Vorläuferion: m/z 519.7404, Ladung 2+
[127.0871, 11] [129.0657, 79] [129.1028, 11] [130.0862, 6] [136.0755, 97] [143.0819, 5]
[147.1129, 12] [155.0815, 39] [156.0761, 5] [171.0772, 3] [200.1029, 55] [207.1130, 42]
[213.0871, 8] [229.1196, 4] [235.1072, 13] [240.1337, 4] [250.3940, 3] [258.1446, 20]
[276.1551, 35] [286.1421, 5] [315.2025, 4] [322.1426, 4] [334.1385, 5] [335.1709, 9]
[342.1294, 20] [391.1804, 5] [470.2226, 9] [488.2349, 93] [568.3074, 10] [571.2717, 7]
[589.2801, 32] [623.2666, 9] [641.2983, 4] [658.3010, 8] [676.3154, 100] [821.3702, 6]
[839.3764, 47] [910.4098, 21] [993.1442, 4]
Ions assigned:
ion	m/z
y1 +K	147.1129
y2 +E	276.1551
y3 +D	391.1804
y4 +P	488.2349
y5 +T	589.2801
y6 +S	676.3154
y7 +Y	839.3764
y8 +A	910.4098
b2 +GA	129.0657
b3 +A	200.1029
y1-H2O	129.1028
y1-NH3	130.0862
y2-H2O	258.1446
y4-H2O	470.2226
y5-H2O	571.2717
y5-H2O^2+	286.1421
y6-H2O	658.3010
y7-H2O	821.3702
int. AA	143.0819
int. AY-CO	207.1130
int. PD	213.0871
int. AY	235.1072
int. PDE	342.1294
imm. Y	136.0755
Best hit: GAAYSTPDEK (confidence 99%)
Modifications: none
Matched intensity: 86%
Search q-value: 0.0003
Source protein: Membrane protein insertase YidC (yidC, P65625)
Measured neutral mass: 1037.466 Da
Stretches of unproven order: G1-A2

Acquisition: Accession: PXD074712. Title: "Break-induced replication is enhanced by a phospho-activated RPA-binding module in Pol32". The study's record names Escherichia coli and Saccharomyces cerevisiae. Sample conditions: material: recombinant Trx-Pol32 RBM (aa 248-264) fusion protein expressed in E. coli; treatment: in vitro kinase reaction with TAP-tagged Cdc7. Proteolysis was carried out with trypsin. Data were collected with HCD fragmentation on Orbitrap Exploris 480.